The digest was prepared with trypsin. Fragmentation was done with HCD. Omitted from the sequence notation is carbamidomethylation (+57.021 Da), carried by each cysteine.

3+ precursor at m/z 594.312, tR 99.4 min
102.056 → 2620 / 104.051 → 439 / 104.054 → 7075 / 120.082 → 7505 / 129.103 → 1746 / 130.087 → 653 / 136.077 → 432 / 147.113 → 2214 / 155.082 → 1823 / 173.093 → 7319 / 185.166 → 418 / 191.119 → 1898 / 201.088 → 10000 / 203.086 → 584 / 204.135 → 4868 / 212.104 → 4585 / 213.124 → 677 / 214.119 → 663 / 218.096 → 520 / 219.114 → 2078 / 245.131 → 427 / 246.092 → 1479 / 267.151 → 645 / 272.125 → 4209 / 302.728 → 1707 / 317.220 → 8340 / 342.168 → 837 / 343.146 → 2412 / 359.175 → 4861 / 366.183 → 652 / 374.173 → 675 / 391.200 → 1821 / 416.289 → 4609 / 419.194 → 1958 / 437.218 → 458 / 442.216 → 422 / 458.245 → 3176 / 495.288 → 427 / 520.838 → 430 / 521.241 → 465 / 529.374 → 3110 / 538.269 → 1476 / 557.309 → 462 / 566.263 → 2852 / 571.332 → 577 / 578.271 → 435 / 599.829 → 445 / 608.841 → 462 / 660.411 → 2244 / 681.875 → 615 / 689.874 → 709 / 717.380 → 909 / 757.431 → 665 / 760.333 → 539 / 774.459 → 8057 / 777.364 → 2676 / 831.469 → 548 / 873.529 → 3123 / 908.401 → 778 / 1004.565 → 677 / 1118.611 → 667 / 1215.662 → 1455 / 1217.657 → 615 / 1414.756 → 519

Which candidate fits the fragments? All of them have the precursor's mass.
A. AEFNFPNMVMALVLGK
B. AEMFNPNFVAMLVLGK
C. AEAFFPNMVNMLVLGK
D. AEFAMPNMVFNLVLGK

It's C: AEAFFPNMVNMLVLGK.

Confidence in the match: firm
Fragment assignments:
y(1)	147.11
y(2)	204.14
y(3)	317.22
y(4)	416.29
y(5)	529.37
y(6)	660.41
y(7)	774.46
y(8)	873.53
y(9)	1004.57
y(10)	1118.61
y(11)	1215.66
y(12)²⁺	681.88
b(2)	201.09
b(3)	272.13
b(4)	419.19
b(5)	566.26
b(7)	777.36
b(8)	908.40
y(1)-H2O	129.10
y(1)-NH3	130.09
y(7)-NH3	757.43
b(7)-NH3	760.33
a(2)	173.09
a(4)	391.20
a(5)	538.27
AF-CO internal	191.12
PN internal	212.10
VN internal	214.12
NM-CO internal	218.10
AF internal	219.11
FP internal	245.13
NM internal	246.09
PNM internal	343.15
FPN internal	359.18
AFF internal	366.18
PNMV internal	442.22
VNML internal	458.25
immonium E	102.06
immonium M	104.05
immonium F	120.08